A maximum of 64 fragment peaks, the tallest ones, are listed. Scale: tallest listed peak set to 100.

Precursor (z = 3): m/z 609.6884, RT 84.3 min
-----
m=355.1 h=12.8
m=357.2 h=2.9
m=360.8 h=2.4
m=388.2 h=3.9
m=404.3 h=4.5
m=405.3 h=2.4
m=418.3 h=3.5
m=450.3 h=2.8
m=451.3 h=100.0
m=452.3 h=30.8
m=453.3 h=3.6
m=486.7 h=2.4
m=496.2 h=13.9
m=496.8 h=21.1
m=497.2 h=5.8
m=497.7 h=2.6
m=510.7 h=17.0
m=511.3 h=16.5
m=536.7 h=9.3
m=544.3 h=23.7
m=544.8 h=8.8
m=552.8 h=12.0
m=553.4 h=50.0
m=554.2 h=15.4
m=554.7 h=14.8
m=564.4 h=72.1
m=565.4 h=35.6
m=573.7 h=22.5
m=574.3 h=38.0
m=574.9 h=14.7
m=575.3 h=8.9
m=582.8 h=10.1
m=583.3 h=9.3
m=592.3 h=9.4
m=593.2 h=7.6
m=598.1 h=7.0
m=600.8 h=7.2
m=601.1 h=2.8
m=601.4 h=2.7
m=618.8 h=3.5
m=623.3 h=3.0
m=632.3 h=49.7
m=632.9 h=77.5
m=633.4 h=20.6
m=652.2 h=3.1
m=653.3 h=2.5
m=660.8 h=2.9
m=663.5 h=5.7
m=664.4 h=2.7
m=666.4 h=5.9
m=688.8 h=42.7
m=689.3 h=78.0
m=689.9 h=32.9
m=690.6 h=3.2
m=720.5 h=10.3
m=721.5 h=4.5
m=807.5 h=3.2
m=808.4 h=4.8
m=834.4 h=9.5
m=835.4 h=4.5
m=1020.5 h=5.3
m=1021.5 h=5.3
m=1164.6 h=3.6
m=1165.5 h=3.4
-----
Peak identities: {"y1": 451.3, "y2": 564.4, "y3": 663.5, "y4": 720.5, "y4++": 360.8, "y5": 807.5, "y5++": 404.3, "b1": 418.3, "b5": 834.4, "b6": 1020.5, "b6++": 510.7, "b7++": 554.7, "b8": 1164.6, "b8++": 582.8, "b9++": 632.3, "b10++": 689.3, "b8-H2O++": 573.7, "y1 iso1": 452.3, "y2 iso1": 565.4, "y3 iso1": 664.4, "y4 iso1": 721.5, "b5 iso1": 835.4}
Peptide: [TMTpro]-ITEDAWSGVLK[TMTpro], 99%
Modified residues: a TMTpro tag on the N-terminus and a TMTpro tag on K11 | Elemental formula: C71[13C]14H137N15[15N]4O24 | Monoisotopic mass: 1826.0435 Da | Explained intensity: 48% | Cleavages seen: 7 of 10 | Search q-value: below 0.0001 | Source protein: HTH marR-type domain-containing protein (KY5_7831, A0A291QMB7) | Location: 104-114 | Order taken from the database: T2-A5

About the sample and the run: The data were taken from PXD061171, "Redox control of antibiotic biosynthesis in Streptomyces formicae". The biological material was derived from Streptomyces formicae. Experimental condition: material: whole-cell biomass; medium: SFM agar; time: 5 days growth. For digestion, trypsin was used. The fragmentation method was CID, and the measurements were made on Orbitrap Eclipse. Fragments were measured at unit resolution, so match them within 0.5 m/z.